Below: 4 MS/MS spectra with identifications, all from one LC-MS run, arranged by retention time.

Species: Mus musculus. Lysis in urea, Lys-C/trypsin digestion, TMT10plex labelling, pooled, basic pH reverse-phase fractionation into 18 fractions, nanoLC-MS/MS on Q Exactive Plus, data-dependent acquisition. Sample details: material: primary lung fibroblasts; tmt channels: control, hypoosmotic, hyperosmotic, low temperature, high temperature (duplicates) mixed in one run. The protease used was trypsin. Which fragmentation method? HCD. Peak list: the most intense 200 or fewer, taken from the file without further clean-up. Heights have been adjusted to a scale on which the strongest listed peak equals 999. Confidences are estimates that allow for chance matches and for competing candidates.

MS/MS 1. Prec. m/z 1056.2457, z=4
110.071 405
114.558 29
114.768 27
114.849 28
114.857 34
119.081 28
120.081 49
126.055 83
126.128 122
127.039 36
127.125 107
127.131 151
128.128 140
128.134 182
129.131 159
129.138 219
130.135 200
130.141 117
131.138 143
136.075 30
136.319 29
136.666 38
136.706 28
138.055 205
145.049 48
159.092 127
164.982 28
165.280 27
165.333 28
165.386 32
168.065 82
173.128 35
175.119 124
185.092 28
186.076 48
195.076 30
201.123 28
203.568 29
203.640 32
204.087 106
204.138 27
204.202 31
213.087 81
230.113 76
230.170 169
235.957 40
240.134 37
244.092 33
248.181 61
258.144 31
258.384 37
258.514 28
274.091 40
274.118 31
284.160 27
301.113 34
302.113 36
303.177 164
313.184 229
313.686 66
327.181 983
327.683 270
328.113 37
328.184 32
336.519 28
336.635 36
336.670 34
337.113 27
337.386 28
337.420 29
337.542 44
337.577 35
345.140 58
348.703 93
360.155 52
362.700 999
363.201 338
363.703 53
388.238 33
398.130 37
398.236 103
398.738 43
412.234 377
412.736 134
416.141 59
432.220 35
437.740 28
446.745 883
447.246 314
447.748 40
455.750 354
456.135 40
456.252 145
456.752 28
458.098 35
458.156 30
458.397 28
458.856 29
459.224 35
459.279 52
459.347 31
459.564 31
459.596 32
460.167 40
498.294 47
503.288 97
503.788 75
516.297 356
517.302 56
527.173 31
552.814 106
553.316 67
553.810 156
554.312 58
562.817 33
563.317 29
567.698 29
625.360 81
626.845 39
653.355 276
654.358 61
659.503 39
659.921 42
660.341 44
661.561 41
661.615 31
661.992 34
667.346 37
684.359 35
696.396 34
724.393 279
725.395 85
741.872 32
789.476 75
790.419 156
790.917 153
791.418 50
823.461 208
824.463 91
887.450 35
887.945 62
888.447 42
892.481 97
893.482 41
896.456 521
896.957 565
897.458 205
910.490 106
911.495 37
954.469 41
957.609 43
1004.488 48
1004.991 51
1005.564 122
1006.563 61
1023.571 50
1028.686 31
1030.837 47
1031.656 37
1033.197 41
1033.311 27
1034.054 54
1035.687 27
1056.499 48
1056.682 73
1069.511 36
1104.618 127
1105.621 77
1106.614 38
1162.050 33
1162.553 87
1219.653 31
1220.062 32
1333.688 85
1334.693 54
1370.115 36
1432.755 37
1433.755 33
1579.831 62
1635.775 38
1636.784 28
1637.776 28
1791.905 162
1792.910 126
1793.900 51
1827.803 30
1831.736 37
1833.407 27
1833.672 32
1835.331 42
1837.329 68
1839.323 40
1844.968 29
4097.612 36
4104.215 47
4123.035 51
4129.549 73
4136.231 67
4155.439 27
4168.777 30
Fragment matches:
m/z 175.119: y1
m/z 303.177: y2
m/z 432.220: y3
m/z 789.476: y4
m/z 1104.618: y7
m/z 552.814: y7++
m/z 1219.653: y8
m/z 1333.688: y9
m/z 667.346: y9++
m/z 1432.755: y10
m/z 1579.831: y11
m/z 790.419: y11++
m/z 1791.905: y13
m/z 896.456: y13++
m/z 1004.488: y15++
m/z 1162.050: y17++
m/z 388.238: b2
m/z 459.279: b3
m/z 516.297: b4
m/z 653.355: b5
m/z 327.181: b5++
m/z 724.393: b6
m/z 362.700: b6++
m/z 823.461: b7
m/z 412.234: b7++
m/z 910.490: b8
m/z 455.750: b8++
m/z 1023.571: b9
m/z 562.817: b10++
m/z 626.845: b11++
m/z 684.359: b12++
m/z 741.872: b13++
m/z 887.450: y13-H2O++
m/z 887.945: y13-NH3++
m/z 892.481: b8-H2O
m/z 446.745: b8-H2O++
m/z 553.810: b10-H2O++
m/z 625.360: a5
m/z 696.396: a6
m/z 173.128: internal-SI-CO
m/z 185.092: internal-DP-CO
m/z 201.123: internal-SI
m/z 213.087: internal-DP
m/z 230.113: internal-TQ
m/z 240.134: internal-AVS-H2O
m/z 244.092: internal-QD
m/z 258.144: internal-AVS
m/z 274.118: internal-DW-CO
m/z 301.113: internal-DGGA
m/z 302.113: internal-DW
m/z 328.113: internal-DPD
m/z 345.140: internal-TQD
m/z 360.155: internal-PDF
m/z 416.141: internal-QDDG
m/z 459.224: internal-PDFV
m/z 460.167: internal-TQDD
m/z 110.071: H immonium
m/z 120.081: F immonium
m/z 159.092: W immonium
m/z 230.170: tag ion
m/z 126.128: reporter
m/z 127.125: reporter
m/z 127.131: reporter
m/z 128.128: reporter
m/z 128.134: reporter
m/z 129.131: reporter
m/z 129.138: reporter
m/z 130.135: reporter
m/z 130.141: reporter
m/z 131.138: reporter
m/z 327.683: b5++ iso1
m/z 328.184: b5++ iso2
m/z 363.201: b6++ iso1
m/z 363.703: b6++ iso2
m/z 412.736: b7++ iso1
m/z 447.246: b8-H2O++ iso1
m/z 447.748: b8-H2O++ iso2
m/z 456.252: b8++ iso1
m/z 456.752: b8++ iso2
m/z 517.302: b4 iso1
m/z 553.316: y7++ iso1
m/z 554.312: b10-H2O++ iso1
m/z 563.317: b10++ iso1
m/z 654.358: b5 iso1
m/z 725.395: b6 iso1
m/z 790.917: y11++ iso1
m/z 791.418: y11++ iso2
m/z 824.463: b7 iso1
m/z 888.447: y13-NH3++ iso1
m/z 893.482: b8-H2O iso1
m/z 896.957: y13++ iso1
m/z 897.458: y13++ iso2
m/z 911.495: b8 iso1
m/z 1004.991: y15++ iso1
m/z 1105.621: y7 iso1
m/z 1106.614: y7 iso2
m/z 1162.553: y17++ iso1
m/z 1334.693: y9 iso1
m/z 1433.755: y10 iso1
m/z 1792.910: y13 iso1
m/z 1793.900: y13 iso2
Best candidate: [TMT6plex]-ASAGHAVSITQDDGGADDWETDPDFVNDVSEK[TMT6plex]EQR isolated at M+2
Confidence: 0.99
PTMs: a TMT 6/10/11-plex tag on the N-terminus and a TMT 6/10/11-plex tag on K32; Chemical formula: C172[13C]8H273N47[15N]2O68; Backbone bonds with an ion: 24 of 34; Measured neutral mass: 4220.954 Da (M+2 peak); Order not shown by the fragments: A1-S2, G14-D18, W19-E20, T21-D22, P23-D24, V29-E31

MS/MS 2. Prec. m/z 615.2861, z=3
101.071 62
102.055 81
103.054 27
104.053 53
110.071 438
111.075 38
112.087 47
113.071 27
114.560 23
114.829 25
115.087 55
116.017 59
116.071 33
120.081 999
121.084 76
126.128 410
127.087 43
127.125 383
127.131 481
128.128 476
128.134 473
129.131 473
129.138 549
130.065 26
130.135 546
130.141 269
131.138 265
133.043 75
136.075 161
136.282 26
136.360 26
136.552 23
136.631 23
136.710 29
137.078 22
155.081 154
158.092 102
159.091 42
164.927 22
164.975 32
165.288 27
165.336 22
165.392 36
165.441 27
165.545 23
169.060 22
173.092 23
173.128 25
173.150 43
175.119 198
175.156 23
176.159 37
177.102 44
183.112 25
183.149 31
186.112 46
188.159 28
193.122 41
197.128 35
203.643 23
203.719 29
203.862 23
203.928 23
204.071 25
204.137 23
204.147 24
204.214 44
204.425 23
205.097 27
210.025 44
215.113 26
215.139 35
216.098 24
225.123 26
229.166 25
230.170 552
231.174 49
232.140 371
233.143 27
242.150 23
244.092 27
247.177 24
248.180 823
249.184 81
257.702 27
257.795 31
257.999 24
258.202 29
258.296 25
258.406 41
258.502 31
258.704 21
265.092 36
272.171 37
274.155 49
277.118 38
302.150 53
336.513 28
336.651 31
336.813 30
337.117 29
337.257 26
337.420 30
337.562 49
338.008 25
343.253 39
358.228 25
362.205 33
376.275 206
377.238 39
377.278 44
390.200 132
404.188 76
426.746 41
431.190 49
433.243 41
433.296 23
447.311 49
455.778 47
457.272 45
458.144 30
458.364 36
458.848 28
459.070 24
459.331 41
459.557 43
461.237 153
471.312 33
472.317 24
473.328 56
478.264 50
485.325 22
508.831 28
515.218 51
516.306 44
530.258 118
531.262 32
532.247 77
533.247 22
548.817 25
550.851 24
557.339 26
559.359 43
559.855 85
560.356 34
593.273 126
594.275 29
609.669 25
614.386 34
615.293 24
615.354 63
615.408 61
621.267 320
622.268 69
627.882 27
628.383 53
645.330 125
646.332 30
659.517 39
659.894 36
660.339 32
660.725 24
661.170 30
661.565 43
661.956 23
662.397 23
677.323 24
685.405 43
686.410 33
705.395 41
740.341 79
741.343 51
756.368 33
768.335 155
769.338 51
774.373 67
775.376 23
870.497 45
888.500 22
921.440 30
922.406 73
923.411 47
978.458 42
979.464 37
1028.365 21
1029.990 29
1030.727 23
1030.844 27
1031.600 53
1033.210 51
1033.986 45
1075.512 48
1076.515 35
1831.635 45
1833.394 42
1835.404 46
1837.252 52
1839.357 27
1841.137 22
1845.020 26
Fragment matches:
m/z 175.119: y1
m/z 232.140: y2
m/z 404.188: y4
m/z 532.247: y5
m/z 645.330: y6
m/z 774.373: y7
m/z 921.440: y8
m/z 978.458: y9
m/z 1075.512: y10
m/z 390.200: b1
m/z 461.237: b2
m/z 621.267: b3
m/z 768.335: b4
m/z 922.406: b6
m/z 158.092: y1-NH3
m/z 215.113: y2-NH3
m/z 515.218: y5-NH3
m/z 756.368: y7-H2O
m/z 362.205: a1
m/z 433.243: a2
m/z 593.273: a3
m/z 740.341: a4
m/z 302.150: internal-FPG
m/z 431.190: internal-PGFE
m/z 101.071: Q immonium
m/z 102.055: E immonium
m/z 112.087: R-NH3 immonium
m/z 120.081: F immonium
m/z 133.043: C(cam) immonium
m/z 230.170: tag ion
m/z 126.128: reporter
m/z 127.125: reporter
m/z 127.131: reporter
m/z 128.128: reporter
m/z 128.134: reporter
m/z 129.131: reporter
m/z 129.138: reporter
m/z 130.135: reporter
m/z 130.141: reporter
m/z 131.138: reporter
m/z 121.084: F immonium iso1
m/z 231.174: tag ion iso1
m/z 233.143: y2 iso1
m/z 533.247: y5 iso1
m/z 594.275: a3 iso1
m/z 622.268: b3 iso1
m/z 646.332: y6 iso1
m/z 741.343: a4 iso1
m/z 769.338: b4 iso1
m/z 775.376: y7 iso1
m/z 923.411: b6 iso1
m/z 979.464: y9 iso1
m/z 1076.515: y10 iso1
Best candidate: [TMT6plex]-C[Carbamidomethyl]AC[Carbamidomethyl]FPGFELQGDGR isolated at M+1
Confidence: 0.99
PTMs: a TMT 6/10/11-plex tag on the N-terminus, carbamidomethylation on C1 and carbamidomethylation on C3; Chemical formula: C76[13C]4H120N21[15N]O24S2; Backbone bonds with an ion: 12 of 13; Measured neutral mass: 1842.836 Da (M+1 peak); Order not shown by the fragments: G11-D12

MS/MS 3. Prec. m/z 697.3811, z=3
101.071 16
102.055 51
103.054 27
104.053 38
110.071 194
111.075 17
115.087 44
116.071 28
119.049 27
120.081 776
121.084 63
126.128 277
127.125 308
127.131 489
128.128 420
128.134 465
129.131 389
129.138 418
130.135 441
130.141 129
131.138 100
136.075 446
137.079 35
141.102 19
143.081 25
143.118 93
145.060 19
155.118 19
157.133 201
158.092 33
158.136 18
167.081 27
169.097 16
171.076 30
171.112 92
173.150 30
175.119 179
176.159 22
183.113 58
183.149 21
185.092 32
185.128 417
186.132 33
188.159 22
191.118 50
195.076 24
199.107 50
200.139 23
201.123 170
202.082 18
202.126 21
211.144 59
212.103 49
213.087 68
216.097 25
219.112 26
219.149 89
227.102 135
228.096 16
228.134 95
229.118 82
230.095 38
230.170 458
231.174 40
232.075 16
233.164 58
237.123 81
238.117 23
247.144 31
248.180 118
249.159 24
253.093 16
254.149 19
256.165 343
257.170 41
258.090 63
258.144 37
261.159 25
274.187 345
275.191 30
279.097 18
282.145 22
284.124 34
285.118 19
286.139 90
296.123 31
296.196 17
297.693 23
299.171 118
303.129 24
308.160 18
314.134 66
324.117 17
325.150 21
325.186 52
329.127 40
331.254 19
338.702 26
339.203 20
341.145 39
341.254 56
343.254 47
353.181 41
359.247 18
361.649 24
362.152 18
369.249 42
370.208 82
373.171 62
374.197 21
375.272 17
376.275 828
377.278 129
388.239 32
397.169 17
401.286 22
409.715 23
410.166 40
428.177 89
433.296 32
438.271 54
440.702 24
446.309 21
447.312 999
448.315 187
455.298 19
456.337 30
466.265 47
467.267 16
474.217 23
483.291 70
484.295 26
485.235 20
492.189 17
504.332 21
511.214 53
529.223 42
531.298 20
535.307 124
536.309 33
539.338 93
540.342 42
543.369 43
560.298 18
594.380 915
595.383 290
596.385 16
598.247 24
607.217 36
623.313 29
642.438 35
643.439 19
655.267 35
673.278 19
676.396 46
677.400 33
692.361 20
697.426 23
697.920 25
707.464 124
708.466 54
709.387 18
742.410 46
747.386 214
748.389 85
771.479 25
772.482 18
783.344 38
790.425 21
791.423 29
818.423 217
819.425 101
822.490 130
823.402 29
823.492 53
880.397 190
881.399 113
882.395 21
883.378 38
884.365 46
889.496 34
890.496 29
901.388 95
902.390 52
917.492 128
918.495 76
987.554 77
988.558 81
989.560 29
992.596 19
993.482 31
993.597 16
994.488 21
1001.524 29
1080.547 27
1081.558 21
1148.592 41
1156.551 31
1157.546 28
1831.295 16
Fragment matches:
m/z 376.275: y1
m/z 447.312: y2
m/z 594.380: y3
m/z 297.693: y3++
m/z 707.464: y4
m/z 822.490: y5
m/z 992.596: y7
m/z 185.128: b2
m/z 256.165: b3
m/z 369.249: b4
m/z 483.291: b5
m/z 709.387: b7
m/z 359.247: y1-NH3
m/z 747.386: y12-NH3++
m/z 466.265: b5-NH3
m/z 692.361: b7-NH3
m/z 157.133: a2
m/z 341.254: a4
m/z 455.298: a5
m/z 115.087: internal-AA-CO
m/z 143.081: internal-AA
m/z 143.118: internal-GL-CO
m/z 145.060: internal-SG
m/z 171.112: internal-GL
m/z 191.118: internal-FA-CO
m/z 199.107: internal-PE-CO
m/z 200.139: internal-LN-CO
m/z 201.123: internal-LD-CO
m/z 202.082: internal-SN
m/z 212.103: internal-NP
m/z 216.097: internal-NT
m/z 219.112: internal-FA
m/z 227.102: internal-PE
m/z 228.134: internal-LN
m/z 229.118: internal-LD
m/z 233.164: internal-IF-CO
m/z 258.144: internal-SGL
m/z 261.159: internal-IF
m/z 285.118: internal-SNT-H2O
m/z 286.139: internal-GLD
m/z 296.123: internal-PES-H2O
m/z 299.171: internal-ALN
m/z 303.129: internal-SNT
m/z 314.134: internal-PES
m/z 325.186: internal-LNP
m/z 341.145: internal-NPE
m/z 370.208: internal-AALN
m/z 373.171: internal-SGLD
m/z 428.177: internal-NPES
m/z 529.223: internal-PESNT
m/z 102.055: E immonium
m/z 120.081: F immonium
m/z 230.170: tag ion
m/z 126.128: reporter
m/z 127.125: reporter
m/z 127.131: reporter
m/z 128.128: reporter
m/z 128.134: reporter
m/z 129.131: reporter
m/z 129.138: reporter
m/z 130.135: reporter
m/z 130.141: reporter
m/z 131.138: reporter
m/z 121.084: F immonium iso1
m/z 158.136: a2 iso1
m/z 186.132: b2 iso1
m/z 202.126: internal-LD-CO iso1
m/z 231.174: tag ion iso1
m/z 257.170: b3 iso1
m/z 377.278: y1 iso1
m/z 448.315: y2 iso1
m/z 467.267: b5-NH3 iso1
m/z 484.295: b5 iso1
m/z 595.383: y3 iso1
m/z 596.385: y3 iso2
m/z 708.466: y4 iso1
m/z 823.492: y5 iso1
m/z 993.597: y7 iso1
Best candidate: LAALNPESNTSGLDIFAK[TMT6plex]
Confidence: 0.99
PTMs: a TMT 6/10/11-plex tag on K18; Chemical formula: C90[13C]4H153N22[15N]O30; Precursor error: -2.1 ppm; Backbone bonds with an ion: 11 of 17; Measured neutral mass: 2089.121 Da; Order not shown by the fragments: L1-A2, P6-E7, S8-S11, G12-L13

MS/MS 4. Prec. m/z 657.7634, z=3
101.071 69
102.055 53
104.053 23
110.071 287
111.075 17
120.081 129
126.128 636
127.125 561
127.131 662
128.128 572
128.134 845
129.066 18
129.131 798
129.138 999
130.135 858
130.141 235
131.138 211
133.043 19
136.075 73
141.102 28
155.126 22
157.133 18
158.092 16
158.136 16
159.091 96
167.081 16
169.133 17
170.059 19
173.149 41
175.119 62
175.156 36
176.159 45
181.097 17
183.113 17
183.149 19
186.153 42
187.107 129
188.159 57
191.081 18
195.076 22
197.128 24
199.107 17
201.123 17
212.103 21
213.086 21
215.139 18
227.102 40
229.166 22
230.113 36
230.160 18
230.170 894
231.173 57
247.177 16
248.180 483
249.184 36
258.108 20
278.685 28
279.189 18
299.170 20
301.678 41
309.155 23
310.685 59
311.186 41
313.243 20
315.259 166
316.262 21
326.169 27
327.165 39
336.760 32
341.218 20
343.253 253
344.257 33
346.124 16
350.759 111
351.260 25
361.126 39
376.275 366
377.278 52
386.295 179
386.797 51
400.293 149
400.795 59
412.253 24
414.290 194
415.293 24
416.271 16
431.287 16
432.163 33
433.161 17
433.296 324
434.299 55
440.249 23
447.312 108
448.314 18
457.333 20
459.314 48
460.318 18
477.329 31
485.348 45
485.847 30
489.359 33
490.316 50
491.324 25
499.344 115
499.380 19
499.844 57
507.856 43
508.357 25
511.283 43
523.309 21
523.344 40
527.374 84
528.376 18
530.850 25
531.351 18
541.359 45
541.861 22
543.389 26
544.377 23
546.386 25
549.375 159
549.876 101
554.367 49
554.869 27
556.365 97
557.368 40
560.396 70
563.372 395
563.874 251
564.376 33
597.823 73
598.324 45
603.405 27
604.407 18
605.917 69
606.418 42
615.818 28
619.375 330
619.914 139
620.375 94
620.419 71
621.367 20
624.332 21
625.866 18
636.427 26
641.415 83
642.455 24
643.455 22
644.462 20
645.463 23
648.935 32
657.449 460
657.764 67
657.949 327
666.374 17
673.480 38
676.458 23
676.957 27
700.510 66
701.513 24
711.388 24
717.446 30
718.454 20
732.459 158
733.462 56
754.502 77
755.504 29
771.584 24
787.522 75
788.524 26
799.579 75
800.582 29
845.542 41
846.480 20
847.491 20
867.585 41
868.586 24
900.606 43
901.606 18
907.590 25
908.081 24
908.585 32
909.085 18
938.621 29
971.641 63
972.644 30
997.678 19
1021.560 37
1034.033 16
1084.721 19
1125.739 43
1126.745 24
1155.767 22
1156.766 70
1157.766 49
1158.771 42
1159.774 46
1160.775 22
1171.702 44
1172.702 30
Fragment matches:
m/z 376.275: y1
m/z 433.296: y2
m/z 619.375: y3
m/z 732.459: y4
m/z 845.542: y5
m/z 1171.702: y8
m/z 343.253: b1
m/z 700.510: b2
m/z 350.759: b2++
m/z 799.579: b3
m/z 400.293: b3++
m/z 997.678: b5
m/z 499.344: b5++
m/z 1125.739: b6
m/z 563.372: b6++
m/z 619.914: b7++
m/z 676.458: b8++
m/z 416.271: y2-NH3
m/z 301.678: y3-NH3++
m/z 554.367: b6-H2O++
m/z 315.259: a1
m/z 771.584: a3
m/z 309.155: internal-PTQ-H2O
m/z 327.165: internal-PTQ
m/z 440.249: internal-PTQI
m/z 101.071: Q immonium
m/z 159.091: W immonium
m/z 230.170: tag ion
m/z 126.128: reporter
m/z 127.125: reporter
m/z 127.131: reporter
m/z 128.128: reporter
m/z 128.134: reporter
m/z 129.131: reporter
m/z 129.138: reporter
m/z 130.135: reporter
m/z 130.141: reporter
m/z 131.138: reporter
m/z 231.173: tag ion iso1
m/z 316.262: a1 iso1
m/z 344.257: b1 iso1
m/z 351.260: b2++ iso1
m/z 377.278: y1 iso1
m/z 400.795: b3++ iso1
m/z 434.299: y2 iso1
m/z 499.844: b5++ iso1
m/z 554.869: b6-H2O++ iso1
m/z 563.874: b6++ iso1
m/z 564.376: b6++ iso2
m/z 620.375: y3 iso1
m/z 620.419: b7++ iso1
m/z 676.957: b8++ iso1
m/z 701.513: b2 iso1
m/z 733.462: y4 iso1
m/z 800.582: b3 iso1
m/z 1126.745: b6 iso1
m/z 1172.702: y8 iso1
Best candidate: [TMT6plex]-IK[TMT6plex]VPTQIIWGK[TMT6plex] isolated at M+1
Confidence: 0.99
PTMs: a TMT 6/10/11-plex tag on the N-terminus, a TMT 6/10/11-plex tag on K2 and a TMT 6/10/11-plex tag on K11; Chemical formula: C86[13C]12H163N18[15N]3O20; Backbone bonds with an ion: 9 of 10; Measured neutral mass: 1970.268 Da (M+1 peak); Order not shown by the fragments: P4-T5